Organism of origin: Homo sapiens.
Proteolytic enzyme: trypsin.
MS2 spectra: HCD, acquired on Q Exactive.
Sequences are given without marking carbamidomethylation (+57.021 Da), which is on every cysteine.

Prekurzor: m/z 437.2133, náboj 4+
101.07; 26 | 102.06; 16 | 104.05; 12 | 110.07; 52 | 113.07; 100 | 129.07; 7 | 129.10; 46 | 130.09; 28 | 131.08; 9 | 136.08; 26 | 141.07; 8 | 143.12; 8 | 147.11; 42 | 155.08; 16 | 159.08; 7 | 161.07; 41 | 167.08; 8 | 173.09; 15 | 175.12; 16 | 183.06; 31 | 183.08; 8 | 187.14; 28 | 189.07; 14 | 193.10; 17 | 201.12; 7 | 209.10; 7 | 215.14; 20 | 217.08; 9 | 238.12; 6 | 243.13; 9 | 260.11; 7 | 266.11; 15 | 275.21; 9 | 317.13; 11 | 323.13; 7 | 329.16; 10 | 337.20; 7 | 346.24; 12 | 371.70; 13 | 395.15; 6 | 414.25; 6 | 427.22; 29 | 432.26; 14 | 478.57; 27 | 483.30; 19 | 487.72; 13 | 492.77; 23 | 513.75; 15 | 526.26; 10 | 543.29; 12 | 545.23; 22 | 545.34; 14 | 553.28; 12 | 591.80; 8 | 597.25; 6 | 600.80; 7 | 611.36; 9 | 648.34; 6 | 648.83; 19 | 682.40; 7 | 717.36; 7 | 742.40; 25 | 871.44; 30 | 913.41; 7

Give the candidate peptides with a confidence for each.
- GMQAGTDTLEMQHAKK | 99%

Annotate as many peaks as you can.
m/z 147.11: y1 +K
m/z 275.21: y2 +K
m/z 346.24: y3 +A
m/z 483.30: y4 +H
m/z 611.36: y5 +Q
m/z 742.40: y6 +M
m/z 371.70: y6^2
m/z 871.44: y7 +E
m/z 492.77: y8^2 +L
m/z 543.29: y9^2 +T
m/z 600.80: y10^2 +D
m/z 189.07: b2 +GM
m/z 317.13: b3 +Q
m/z 129.10: y1-18
m/z 130.09: y1-17
m/z 427.22: y7-18^2
m/z 591.80: y10-18^2
m/z 161.07: a2
m/z 337.20: int HAK
m/z 101.07: immonium Q
m/z 102.06: immonium E
m/z 104.05: immonium M
m/z 110.07: immonium H

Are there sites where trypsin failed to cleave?
Uncut after K15; total 1.

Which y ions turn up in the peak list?
y1, y2, y3, y4, y5, y6, y7, y8, y9 and y10.